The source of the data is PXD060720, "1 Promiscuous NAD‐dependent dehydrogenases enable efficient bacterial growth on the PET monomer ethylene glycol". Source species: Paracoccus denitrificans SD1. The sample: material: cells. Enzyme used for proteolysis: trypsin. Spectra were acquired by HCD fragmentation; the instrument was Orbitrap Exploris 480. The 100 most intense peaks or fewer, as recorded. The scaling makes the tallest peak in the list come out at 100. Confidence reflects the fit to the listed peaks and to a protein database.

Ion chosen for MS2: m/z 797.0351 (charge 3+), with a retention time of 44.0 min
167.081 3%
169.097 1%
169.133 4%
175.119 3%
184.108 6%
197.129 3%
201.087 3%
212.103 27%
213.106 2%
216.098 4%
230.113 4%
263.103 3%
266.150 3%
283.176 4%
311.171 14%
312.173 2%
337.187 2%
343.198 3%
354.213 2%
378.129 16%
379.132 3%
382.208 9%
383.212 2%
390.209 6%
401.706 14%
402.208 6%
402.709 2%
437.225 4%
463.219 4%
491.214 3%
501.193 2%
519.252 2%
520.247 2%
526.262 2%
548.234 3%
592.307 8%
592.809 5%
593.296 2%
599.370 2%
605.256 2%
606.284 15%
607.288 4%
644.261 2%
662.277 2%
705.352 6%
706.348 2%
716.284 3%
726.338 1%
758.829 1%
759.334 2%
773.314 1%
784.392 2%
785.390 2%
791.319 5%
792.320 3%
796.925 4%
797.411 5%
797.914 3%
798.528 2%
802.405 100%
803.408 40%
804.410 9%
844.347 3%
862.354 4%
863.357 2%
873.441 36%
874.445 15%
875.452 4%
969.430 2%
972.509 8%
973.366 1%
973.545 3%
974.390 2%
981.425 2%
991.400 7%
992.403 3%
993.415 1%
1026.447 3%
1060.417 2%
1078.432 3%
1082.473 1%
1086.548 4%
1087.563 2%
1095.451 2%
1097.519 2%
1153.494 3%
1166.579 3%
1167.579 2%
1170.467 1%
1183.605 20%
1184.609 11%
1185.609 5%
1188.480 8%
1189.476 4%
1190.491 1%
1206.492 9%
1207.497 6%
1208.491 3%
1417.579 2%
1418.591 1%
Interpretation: FDDLGGGEAESQPNVAPVSEGASR
Probability correct: 0.99
Molecular formula: C99H153N29O40; Precursor error: +0.2 ppm; From protein: Vitamin B12-dependent ribonucleotide reductase (Pden_1384, A1B1U1); Measured neutral mass: 2388.083 Da; Order taken from the database: F1-D2, G21-S23
Fragment ions:
169.10 int. AP
169.13 int. PV-CO
175.12 y_1
184.11 int. PN-CO
197.13 int. PV
201.09 int. EA
212.10 int. PN
213.11 int. PN isotope
216.10 int. SQ
263.10 b_2
311.17 int. PNV
312.17 int. PNV isotope
378.13 b_3
379.13 b_3 isotope
382.21 int. PNVA
383.21 int. PNVA isotope
390.21 y_4
401.71 y_8²⁺
402.21 y_8²⁺ isotope
402.71 y_8²⁺ 2nd isotope
437.23 y_9²⁺
463.22 a_4
491.21 b_4
519.25 y_5
548.23 b_5
592.31 y_12²⁺
592.81 y_12²⁺ isotope
605.26 b_6
606.28 y_6
607.29 y_6 isotope
644.26 b_7-H2O
662.28 b_7
705.35 y_7
773.31 b_8-H2O
784.39 y_8-H2O
791.32 b_8
792.32 b_8 isotope
802.41 y_8
803.41 y_8 isotope
804.41 y_8 2nd isotope
844.35 b_9-H2O
862.35 b_9
863.36 b_9 isotope
873.44 y_9
874.45 y_9 isotope
875.45 y_9 2nd isotope
972.51 y_10
991.40 b_10
992.40 b_10 isotope
1060.42 b_11-H2O
1078.43 b_11
1086.55 y_11
1166.58 y_12-NH3
1167.58 y_12-NH3 isotope
1183.61 y_12
1184.61 y_12 isotope
1185.61 y_12 2nd isotope
1188.48 b_12-H2O
1189.48 b_12-H2O isotope
1206.49 b_12
1207.50 b_12 isotope
1208.49 b_12 2nd isotope
1417.58 b_14
1418.59 b_14 isotope